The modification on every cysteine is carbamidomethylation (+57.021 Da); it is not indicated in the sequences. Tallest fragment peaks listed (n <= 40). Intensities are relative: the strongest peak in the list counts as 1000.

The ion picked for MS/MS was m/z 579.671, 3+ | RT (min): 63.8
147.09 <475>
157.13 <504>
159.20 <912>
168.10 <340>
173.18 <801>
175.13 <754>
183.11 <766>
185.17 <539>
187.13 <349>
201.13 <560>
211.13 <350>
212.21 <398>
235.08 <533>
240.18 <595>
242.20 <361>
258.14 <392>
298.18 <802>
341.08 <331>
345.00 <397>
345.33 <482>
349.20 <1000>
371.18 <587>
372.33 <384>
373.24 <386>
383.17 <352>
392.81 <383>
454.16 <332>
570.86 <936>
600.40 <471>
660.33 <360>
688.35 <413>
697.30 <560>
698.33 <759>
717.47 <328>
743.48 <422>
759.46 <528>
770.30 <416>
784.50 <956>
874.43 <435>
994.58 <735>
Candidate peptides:
1. IKEQLMPISPSLKPR	high
PTMs: none
Chemical formula: C78H137N21O21S
Matched intensity: 27%
Taxon: Prymnesium parvum
Order not shown by the fragments: I1-K2, Q4-M6, P7-I8, S11-P14
Assigned peaks:
| m/z | ion |
|---|---|
| 157.13 | y1-H2O |
| 175.13 | y1 |
| 242.20 | b2 |
| 371.18 | b3 |
| 392.81 | y7^2+ |
| 600.40 | y5 |
| 697.30 | y6 |
| 743.48 | b6 |
| 784.50 | y7 |
| 994.58 | y9 |

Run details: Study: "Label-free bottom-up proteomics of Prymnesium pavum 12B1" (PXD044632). The analysed material came from Prymnesium parvum. Experimental condition: strain: 12B1; material: lyophilized cell pellet; extract: tryptic peptides (urea/SDS lysate). Digestion protease: trypsin. Acquisition details: instrument Orbitrap Fusion, fragmentation HCD. The fragment scans are low resolution (about ±0.5 m/z).